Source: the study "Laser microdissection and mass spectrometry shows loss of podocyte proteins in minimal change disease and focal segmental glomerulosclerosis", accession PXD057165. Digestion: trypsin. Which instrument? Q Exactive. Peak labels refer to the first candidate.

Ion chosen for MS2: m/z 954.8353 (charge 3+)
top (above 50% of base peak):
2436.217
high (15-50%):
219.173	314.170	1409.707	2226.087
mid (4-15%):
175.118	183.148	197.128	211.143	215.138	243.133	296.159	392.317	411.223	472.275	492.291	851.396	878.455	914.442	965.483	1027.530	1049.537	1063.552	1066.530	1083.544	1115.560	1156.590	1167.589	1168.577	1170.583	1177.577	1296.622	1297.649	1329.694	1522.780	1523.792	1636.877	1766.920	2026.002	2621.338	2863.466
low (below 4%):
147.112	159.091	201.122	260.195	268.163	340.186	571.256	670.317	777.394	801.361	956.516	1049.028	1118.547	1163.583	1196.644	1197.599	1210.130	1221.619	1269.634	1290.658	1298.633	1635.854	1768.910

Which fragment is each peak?
y(1) +R at 175.12; y(4) +GLF at 492.29; y(9) at 1066.53; y(10) +T at 1167.59; y(11) +E at 1296.62; y(12) +L at 1409.71; y(13) +L at 1522.78; y(14) +L at 1635.85; y(15) +M at 1766.92; y(17) +C(+57.02)V at 2026.00; y(18)++ +A at 1049.03; y(19) +E at 2226.09; y(21) +PI at 2436.22; b(2) +EI at 243.13; b(3) +A at 314.17; b(3)-H2O at 296.16; b(21)-NH3++ at 1177.58; a(2) at 215.14; internal LP-CO at 183.15; internal LP at 211.14; internal PIE at 340.19; internal PIEA at 411.22; internal PIEAC(+57.02)V at 670.32; y(13) iso1 at 1523.79

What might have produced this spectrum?
EIALPIEAC(+57.02)VMLLLETGMKEEGLFR
ID confidence: 99%

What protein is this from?
Rho GTPase-activating protein 17 (ARHGAP17, Q68EM7), residues 264 to 288.

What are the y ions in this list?
y1, y4, y9, y10, y11, y12, y13, y14, y15, y17, y18, y19 and y21.

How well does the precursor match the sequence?
Error +3.5 ppm vs. calculated m/z 954.8320.